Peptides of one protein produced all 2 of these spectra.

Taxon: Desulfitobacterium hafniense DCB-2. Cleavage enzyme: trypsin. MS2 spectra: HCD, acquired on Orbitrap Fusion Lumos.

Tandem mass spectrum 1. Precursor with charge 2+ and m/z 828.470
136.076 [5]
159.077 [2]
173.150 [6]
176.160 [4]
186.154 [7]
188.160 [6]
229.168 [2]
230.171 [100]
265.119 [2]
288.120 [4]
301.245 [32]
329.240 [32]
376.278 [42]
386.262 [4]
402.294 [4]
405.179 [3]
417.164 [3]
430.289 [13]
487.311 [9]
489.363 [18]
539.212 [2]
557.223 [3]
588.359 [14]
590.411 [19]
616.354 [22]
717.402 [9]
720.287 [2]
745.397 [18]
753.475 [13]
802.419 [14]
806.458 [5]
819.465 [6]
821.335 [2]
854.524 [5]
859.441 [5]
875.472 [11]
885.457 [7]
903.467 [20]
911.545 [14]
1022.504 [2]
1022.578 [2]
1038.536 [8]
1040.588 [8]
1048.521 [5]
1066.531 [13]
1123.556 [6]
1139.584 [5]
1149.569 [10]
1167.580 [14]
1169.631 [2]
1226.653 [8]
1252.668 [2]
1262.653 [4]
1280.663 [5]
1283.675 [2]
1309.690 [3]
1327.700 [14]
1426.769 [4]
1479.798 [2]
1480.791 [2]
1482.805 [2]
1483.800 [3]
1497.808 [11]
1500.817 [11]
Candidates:
#1 [+229.1629]-VTGEEGTYTIK[+229.1629]: 99%
Marked peaks:
imm. Y	136.076
int(TG)	159.077
whole tag	230.171
int(TY)	265.119
int(TGE)	288.120
a1	301.245
b1	329.240
y1	376.278
a2	402.294
int(TGEE)	417.164
b2	430.289
b3	487.311
y2	489.363
a4	588.359
y3	590.411
b4	616.354
a5	717.402
b5	745.397
y4	753.475
b6	802.419
p-18(2+)	819.465
y5	854.524
a7	875.472
b7-18	885.457
b7	903.467
y6	911.545
y7-18	1022.578
a8	1038.536
y7	1040.588
b8-18	1048.521
b8	1066.531
a9	1139.584
b9-18	1149.569
b9	1167.580
y8	1169.631
y9	1226.653
a10	1252.668
b10-18	1262.653
b10	1280.663
y10-18	1309.690
y10	1327.700

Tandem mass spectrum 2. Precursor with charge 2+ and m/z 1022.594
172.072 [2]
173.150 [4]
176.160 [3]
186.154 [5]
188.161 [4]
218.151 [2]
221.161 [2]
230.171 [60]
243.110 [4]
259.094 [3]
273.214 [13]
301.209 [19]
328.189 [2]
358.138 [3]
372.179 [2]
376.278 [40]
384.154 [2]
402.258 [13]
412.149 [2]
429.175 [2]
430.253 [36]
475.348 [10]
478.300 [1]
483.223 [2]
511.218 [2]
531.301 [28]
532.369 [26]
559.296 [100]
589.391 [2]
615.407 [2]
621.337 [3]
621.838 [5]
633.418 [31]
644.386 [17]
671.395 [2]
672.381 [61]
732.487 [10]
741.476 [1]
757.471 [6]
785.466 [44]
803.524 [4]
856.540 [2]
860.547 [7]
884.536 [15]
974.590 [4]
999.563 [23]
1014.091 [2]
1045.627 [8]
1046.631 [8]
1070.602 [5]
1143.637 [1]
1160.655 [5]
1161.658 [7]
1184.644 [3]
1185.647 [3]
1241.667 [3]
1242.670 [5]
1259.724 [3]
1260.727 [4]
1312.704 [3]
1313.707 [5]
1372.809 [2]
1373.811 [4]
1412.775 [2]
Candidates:
#1 [+229.1629]-AEEILVDANGAVTGVK[+229.1629]: 99%
Marked peaks:
int(NG)	172.072
whole tag	230.171
int(ANG)	243.110
int(EE)	259.094
a1	273.214
b1	301.209
int(LVD)	328.189
int(DANG)	358.138
int(EEI)	372.179
y1	376.278
a2	402.258
b2	430.253
y2	475.348
a3	531.301
y3	532.369
b3	559.296
y4-18	615.407
y4	633.418
a4	644.386
b4	672.381
y5	732.487
a5	757.471
b5	785.466
y6	803.524
a6	856.540
y7	860.547
b6	884.536
y8	974.590
b7	999.563
p-17(2+)	1014.091
y9	1045.627
y9+i	1046.631
b8	1070.602
y10-17	1143.637
y10	1160.655
y10+i	1161.658
b9	1184.644
b9+i	1185.647
b10	1241.667
y11	1259.724
b11	1312.704
y12	1372.809

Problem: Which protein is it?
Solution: Urocanate reductase (Dhaf_4309, B8FUP4).

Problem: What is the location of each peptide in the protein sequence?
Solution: AEEILVDANGAVTGVK (195-210), VTGEEGTYTIK (211-221).

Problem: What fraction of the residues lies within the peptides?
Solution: The covered part amounts to 27 of 598 residues (5%).